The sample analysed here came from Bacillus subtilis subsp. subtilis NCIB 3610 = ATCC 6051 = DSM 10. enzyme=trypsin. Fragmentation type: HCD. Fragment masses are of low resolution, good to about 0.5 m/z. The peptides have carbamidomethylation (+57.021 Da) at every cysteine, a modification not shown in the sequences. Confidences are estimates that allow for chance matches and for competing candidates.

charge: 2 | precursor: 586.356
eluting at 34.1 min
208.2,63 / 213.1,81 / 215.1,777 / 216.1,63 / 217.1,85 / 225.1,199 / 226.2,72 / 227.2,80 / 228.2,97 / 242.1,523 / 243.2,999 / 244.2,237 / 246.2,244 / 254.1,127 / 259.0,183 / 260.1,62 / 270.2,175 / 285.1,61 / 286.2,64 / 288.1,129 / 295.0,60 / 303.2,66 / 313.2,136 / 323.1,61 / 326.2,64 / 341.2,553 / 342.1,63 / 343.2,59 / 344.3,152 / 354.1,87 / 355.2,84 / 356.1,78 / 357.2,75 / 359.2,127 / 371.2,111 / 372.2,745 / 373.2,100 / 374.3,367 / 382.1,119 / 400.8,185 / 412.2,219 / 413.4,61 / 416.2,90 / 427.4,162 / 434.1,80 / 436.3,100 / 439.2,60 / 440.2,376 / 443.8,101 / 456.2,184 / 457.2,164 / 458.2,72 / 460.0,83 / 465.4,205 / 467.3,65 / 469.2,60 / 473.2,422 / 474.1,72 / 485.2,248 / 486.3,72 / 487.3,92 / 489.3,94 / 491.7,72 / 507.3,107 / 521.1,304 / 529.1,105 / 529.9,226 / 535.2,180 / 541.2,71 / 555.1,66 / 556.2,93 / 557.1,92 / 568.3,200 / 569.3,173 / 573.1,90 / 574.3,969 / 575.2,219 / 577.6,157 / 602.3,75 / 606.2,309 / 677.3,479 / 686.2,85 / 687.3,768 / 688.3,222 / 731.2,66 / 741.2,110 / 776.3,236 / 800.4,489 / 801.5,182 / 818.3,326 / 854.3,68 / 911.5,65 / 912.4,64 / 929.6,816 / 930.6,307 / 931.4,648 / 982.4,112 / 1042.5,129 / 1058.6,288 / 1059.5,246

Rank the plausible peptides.
IEELITGLKR
Estimated confidence: 0.99
Could also be: none

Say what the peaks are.
303.2,y2
416.2,y3
473.2,y4
574.3,y5
687.3,y6
800.4,y7
400.8,y7^2
929.6,y8
465.4,y8^2
1058.6,y9
529.9,y9^2
243.2,b2
372.2,b3
485.2,b4
285.1,y2-H2O
286.2,y2-NH3
911.5,y8-H2O
225.1,b2-H2O
354.1,b3-H2O
467.3,b4-H2O
215.1,a2
344.3,a3 or y6^2
456.2,y4-NH3 or y8-H2O^2
577.6,p-H2O^2
373.2,b3 iso1
474.1,y4 iso1
486.3,b4 iso1
575.2,y5 iso1
688.3,y6 iso1
801.5,y7 iso1
930.6,y8 iso1
1059.5,y9 iso1

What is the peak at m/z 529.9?
m/z 529.9 is assigned as y9^2, that is, the last 9 residues (EELITGLKR), charge 2+.